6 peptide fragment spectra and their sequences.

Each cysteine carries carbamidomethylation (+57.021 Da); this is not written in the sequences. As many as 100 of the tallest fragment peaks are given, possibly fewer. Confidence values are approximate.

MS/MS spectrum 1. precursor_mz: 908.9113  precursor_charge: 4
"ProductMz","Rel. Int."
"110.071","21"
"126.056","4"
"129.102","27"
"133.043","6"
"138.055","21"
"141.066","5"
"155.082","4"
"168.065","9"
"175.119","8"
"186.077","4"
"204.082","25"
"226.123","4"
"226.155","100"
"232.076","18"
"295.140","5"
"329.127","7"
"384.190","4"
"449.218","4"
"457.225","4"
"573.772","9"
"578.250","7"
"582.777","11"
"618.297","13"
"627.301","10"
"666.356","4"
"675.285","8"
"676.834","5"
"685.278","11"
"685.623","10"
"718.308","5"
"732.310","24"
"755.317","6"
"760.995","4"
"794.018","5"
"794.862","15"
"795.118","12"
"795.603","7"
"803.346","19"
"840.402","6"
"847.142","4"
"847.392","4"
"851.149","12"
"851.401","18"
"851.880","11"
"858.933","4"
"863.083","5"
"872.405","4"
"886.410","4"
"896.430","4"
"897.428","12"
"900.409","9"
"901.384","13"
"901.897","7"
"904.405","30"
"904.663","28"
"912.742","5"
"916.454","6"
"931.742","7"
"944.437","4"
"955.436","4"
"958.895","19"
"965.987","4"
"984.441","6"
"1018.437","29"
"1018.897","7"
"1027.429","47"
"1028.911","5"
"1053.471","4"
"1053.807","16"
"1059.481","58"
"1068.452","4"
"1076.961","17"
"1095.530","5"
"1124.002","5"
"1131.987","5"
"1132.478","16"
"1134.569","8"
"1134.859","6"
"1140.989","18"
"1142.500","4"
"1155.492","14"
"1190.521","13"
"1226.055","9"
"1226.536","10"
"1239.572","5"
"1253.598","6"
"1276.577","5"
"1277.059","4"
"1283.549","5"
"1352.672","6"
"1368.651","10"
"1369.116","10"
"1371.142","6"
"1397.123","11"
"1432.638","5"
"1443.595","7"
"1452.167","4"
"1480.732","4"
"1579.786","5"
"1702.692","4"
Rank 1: CAPKPGASAGPSTAVQVHDVCVCQHNTAGPNCER
Confidence: confident
Chemical formula: C146H234N50O51S4
Taxon: Homo sapiens
Stretches of unproven order: C1-A2, P5-A7, P11-S12, C21-V22, P30-E33
Annotated peaks: {"175.119": "y1", "675.285": "y5", "732.310": "y6", "803.346": "y7", "904.405": "y8", "1018.437": "y9", "1155.492": "y10", "578.250": "y10^2", "1283.549": "y11", "1443.595": "y12", "1702.692": "y14", "901.384": "y15^2", "958.895": "y16^2", "1027.429": "y17^2", "685.278": "y17^3", "1076.961": "y18^2", "718.308": "y18^3", "1140.989": "y19^2", "760.995": "y19^3", "1190.521": "y20^2", "794.018": "y20^3", "1226.055": "y21^2", "1276.577": "y22^2", "912.742": "y24^3", "1397.123": "y25^2", "931.742": "y25^3", "1432.638": "y26^2", "955.436": "y26^3", "984.441": "y27^3", "1059.481": "y30^3", "851.149": "y32^4", "232.076": "b2", "329.127": "b3", "457.225": "b4", "840.402": "b9", "897.428": "b10", "449.218": "b10^2", "1253.598": "b14", "627.301": "b14^2", "1352.672": "b15", "676.834": "b15^2", "1480.732": "b16", "1579.786": "b17", "858.933": "b18^2", "916.454": "b19^2", "965.987": "b20^2", "1095.530": "b22^2", "1239.572": "b24^2", "872.405": "b25^3", "1018.897": "y17-17^2", "1068.452": "y18-17^2", "1131.987": "y19-18^2", "1132.478": "y19-17^2", "582.777": "b13-18^2", "618.297": "b14-18^2", "133.043": "a1", "204.082": "a2", "904.663": "parent-17^4", "155.082": "PG internal", "226.155": "PK internal", "384.190": "PGASA internal", "110.071": "imm H", "851.401": "y32^4 isotope"}

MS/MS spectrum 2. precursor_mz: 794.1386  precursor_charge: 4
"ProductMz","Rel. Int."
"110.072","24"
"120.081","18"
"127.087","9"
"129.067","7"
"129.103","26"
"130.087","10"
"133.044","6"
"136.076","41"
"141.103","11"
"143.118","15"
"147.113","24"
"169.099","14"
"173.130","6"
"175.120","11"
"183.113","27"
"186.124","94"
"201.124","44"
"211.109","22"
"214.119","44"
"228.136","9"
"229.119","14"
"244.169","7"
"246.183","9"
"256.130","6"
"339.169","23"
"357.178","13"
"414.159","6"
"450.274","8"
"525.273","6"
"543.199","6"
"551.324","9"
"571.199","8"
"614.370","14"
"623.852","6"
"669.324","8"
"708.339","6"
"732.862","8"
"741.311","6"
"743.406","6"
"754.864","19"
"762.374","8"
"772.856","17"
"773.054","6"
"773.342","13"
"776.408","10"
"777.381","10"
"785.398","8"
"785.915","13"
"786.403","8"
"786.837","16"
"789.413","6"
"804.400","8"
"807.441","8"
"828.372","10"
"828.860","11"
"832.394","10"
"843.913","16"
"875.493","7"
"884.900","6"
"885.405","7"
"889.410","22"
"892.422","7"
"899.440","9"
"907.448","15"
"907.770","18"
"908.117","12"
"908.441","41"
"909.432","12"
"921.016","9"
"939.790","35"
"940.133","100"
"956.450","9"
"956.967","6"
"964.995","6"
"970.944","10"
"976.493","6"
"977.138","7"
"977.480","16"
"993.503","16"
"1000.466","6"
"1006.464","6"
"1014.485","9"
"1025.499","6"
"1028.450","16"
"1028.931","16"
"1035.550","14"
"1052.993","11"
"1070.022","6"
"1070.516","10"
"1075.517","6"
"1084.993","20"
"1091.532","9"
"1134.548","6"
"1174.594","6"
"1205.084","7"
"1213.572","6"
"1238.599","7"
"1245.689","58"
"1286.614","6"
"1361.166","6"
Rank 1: EVQPPSKDSGYGIESCGHPIEVQQTGFVK
Confidence: confident
Chemical formula: C138H213N37O47S
Taxon: Homo sapiens
Stretches of unproven order: E1-V2, P5-G10, S15-H18, P19-I20, E21-V22, G26-F27
Annotated peaks: {"147.113": "y1", "246.183": "y2", "450.274": "y4", "551.324": "y5", "807.441": "y7", "1035.550": "y9", "1245.689": "y11", "843.913": "y15^2", "908.441": "y16^2", "964.995": "y17^2", "993.503": "y18^2", "907.448": "y25^3", "939.790": "y26^3", "229.119": "b2", "357.178": "b3", "1025.499": "b10", "1070.022": "b20^2", "832.394": "b23^3", "129.103": "y1-18", "130.087": "y1-17", "789.413": "y7-18", "899.440": "y16-18^2", "211.109": "b2-18", "339.169": "b3-18", "201.124": "a2", "525.273": "PPSKD internal", "110.072": "imm H", "120.081": "imm F", "133.044": "imm C(cam)", "136.076": "imm Y", "940.133": "y26^3 isotope", "1070.516": "b20^2 isotope"}

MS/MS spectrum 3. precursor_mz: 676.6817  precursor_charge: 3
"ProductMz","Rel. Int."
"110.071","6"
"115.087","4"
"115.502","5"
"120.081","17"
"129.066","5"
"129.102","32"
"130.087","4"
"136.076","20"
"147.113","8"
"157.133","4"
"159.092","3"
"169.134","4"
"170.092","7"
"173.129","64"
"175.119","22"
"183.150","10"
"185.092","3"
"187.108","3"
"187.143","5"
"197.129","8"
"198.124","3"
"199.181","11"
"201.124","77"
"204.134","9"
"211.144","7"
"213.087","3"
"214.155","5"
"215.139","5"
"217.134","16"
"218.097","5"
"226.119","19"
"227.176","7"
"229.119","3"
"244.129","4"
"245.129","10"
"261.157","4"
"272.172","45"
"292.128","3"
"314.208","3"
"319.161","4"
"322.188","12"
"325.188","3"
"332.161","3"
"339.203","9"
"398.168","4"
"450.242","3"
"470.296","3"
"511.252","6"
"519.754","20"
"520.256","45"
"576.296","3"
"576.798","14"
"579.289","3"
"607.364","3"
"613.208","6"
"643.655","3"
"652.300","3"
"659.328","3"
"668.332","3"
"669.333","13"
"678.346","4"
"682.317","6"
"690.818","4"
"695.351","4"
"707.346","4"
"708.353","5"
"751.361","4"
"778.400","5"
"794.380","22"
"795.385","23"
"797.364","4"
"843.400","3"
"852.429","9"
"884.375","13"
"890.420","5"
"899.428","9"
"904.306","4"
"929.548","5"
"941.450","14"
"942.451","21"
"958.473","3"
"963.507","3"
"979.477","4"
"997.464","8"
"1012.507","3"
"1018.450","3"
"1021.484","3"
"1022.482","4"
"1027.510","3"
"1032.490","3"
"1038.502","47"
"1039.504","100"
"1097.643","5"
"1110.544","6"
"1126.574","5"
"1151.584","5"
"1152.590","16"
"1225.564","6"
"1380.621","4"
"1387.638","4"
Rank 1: VPQLPITNFNRDWQDGK
Confidence: fairly confident
Chemical formula: C91H138N26O27
Taxon: Homo sapiens
Stretches of unproven order: L4-I6, T7-Q14
Annotated peaks: {"147.113": "y1", "204.134": "y2", "319.161": "y3", "1380.621": "y11", "690.818": "y11^2", "852.429": "y14^2", "643.655": "y16^3", "197.129": "b2", "325.188": "b3", "129.102": "y1-18", "130.087": "y1-17", "187.108": "y2-17", "169.134": "a2", "120.081": "imm F", "159.092": "imm W"}

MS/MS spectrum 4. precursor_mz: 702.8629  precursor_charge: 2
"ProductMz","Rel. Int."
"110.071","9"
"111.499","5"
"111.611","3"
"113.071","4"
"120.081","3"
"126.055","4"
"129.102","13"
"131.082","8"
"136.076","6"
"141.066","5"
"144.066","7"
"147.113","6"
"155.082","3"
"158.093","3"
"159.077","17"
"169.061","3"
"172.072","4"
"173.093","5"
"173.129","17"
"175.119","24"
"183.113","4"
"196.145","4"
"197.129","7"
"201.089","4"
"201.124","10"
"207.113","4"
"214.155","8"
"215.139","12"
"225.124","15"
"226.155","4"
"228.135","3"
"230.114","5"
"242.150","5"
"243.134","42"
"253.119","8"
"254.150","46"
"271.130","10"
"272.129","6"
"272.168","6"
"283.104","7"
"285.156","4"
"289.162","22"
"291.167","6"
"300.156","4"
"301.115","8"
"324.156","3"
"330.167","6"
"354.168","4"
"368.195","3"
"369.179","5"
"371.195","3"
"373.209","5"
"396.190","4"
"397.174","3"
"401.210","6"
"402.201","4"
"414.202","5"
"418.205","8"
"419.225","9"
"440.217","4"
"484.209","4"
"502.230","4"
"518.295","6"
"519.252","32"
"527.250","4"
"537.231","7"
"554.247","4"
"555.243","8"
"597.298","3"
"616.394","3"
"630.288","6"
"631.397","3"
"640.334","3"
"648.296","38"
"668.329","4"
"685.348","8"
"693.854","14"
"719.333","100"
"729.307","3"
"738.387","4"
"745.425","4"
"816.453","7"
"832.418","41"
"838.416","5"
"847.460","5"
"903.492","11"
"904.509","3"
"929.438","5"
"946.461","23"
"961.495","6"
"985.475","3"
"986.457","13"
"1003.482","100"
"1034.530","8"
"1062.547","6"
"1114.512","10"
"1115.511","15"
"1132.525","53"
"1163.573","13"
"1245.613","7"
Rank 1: QLEMSAEAERLK
Confidence: fairly confident
Chemical formula: C58H101N17O21S
Taxon: Homo sapiens
Stretches of unproven order: Q1-L2, E7-L11
Annotated peaks: {"147.113": "y1", "745.425": "y6", "373.209": "y6^2", "816.453": "y7", "903.492": "y8", "1034.530": "y9", "1163.573": "y10", "242.150": "b2", "371.195": "b3", "502.230": "b4", "129.102": "y1-18", "225.124": "b2-17", "354.168": "b3-17", "214.155": "a2", "693.854": "parent-18^2"}

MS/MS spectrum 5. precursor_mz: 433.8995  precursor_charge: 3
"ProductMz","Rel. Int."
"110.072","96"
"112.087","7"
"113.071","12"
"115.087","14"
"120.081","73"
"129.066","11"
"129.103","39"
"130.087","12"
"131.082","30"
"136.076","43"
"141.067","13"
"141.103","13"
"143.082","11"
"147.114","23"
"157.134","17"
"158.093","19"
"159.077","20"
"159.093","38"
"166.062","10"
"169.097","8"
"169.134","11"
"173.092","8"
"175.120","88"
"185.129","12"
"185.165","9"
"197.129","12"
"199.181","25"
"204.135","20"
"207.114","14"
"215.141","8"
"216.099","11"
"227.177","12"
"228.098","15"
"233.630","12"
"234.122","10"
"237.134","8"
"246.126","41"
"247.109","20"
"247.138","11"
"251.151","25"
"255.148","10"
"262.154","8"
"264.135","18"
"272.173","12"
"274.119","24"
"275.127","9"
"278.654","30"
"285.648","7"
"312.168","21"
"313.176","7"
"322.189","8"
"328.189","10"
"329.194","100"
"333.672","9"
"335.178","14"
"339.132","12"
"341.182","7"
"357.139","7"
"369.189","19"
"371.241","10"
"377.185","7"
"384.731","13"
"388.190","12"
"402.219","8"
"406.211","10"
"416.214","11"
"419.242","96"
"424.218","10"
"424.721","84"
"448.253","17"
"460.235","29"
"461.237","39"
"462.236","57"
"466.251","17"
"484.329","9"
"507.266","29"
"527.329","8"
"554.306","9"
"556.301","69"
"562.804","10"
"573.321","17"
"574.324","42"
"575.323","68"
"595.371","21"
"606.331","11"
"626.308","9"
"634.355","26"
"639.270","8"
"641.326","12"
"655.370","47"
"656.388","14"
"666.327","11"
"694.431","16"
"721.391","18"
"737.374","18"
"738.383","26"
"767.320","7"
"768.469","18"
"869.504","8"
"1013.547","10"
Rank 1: ASQGSTLVHPFR
Confidence: confident
Chemical formula: C57H90N18O17
Taxon: Homo sapiens
Stretches of unproven order: A1-S2, G4-S5
Annotated peaks: {"175.120": "y1", "322.189": "y2", "419.242": "y3", "556.301": "y4", "278.654": "y4^2", "655.370": "y5", "328.189": "y5^2", "384.731": "y6^2", "869.504": "y7", "1013.547": "y9", "159.077": "b2", "158.093": "y1-17", "402.219": "y3-17", "562.804": "y10-17^2", "141.067": "b2-18", "131.082": "a2", "110.072": "imm H", "112.087": "imm R-17", "120.081": "imm F"}

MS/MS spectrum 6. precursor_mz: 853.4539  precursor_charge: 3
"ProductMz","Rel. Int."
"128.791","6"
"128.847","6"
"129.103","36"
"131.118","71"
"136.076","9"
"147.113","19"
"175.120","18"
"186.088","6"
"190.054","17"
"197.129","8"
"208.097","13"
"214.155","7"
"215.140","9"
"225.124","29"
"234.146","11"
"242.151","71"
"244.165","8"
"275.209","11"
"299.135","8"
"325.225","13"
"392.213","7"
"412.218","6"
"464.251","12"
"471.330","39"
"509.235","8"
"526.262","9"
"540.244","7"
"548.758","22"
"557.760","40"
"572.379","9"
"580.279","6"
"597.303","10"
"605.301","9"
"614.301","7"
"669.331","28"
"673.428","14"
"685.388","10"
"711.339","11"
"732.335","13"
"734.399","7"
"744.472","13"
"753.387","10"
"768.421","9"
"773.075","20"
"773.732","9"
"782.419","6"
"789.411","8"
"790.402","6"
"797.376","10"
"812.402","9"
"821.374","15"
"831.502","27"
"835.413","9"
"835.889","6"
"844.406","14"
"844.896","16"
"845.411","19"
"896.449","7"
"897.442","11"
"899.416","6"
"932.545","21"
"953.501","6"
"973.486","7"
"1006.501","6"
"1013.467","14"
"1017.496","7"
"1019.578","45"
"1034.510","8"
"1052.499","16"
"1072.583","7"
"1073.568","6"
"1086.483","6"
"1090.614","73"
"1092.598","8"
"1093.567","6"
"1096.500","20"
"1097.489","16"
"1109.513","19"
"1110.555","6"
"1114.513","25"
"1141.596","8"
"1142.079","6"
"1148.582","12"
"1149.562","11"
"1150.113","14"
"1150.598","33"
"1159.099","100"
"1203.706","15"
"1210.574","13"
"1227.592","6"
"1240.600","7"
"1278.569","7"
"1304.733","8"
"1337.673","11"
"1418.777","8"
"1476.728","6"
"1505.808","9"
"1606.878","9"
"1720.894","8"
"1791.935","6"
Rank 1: LQPGGSLNANTSNTIASTSATTPVKK
Confidence: confident
Chemical formula: C107H184N32O40
Taxon: Homo sapiens
Stretches of unproven order: L1-Q2, P3-L7, P23-V24
Annotated peaks: {"147.113": "y1", "275.209": "y2", "471.330": "y4", "572.379": "y5", "673.428": "y6", "744.472": "y7", "831.502": "y8", "932.545": "y9", "1019.578": "y10", "1090.614": "y11", "1203.706": "y12", "1304.733": "y13", "1418.777": "y14", "1505.808": "y15", "1606.878": "y16", "1720.894": "y17", "1791.935": "y18", "953.501": "y19^2", "1159.099": "y24^2", "773.075": "y24^3", "242.151": "b2", "129.103": "y1-18", "1072.583": "y11-18", "1073.568": "y11-17", "1150.113": "y24-18^2", "1150.598": "y24-17^2", "225.124": "b2-17", "214.155": "a2", "186.088": "NA internal", "197.129": "PV internal", "215.140": "TI internal", "299.135": "PGGS internal", "325.225": "PVK internal", "412.218": "PGGSL internal", "526.262": "PGGSLN internal"}

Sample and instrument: The sample analysed here came from Homo sapiens. Digest: trypsin. These spectra were measured on Q Exactive HF.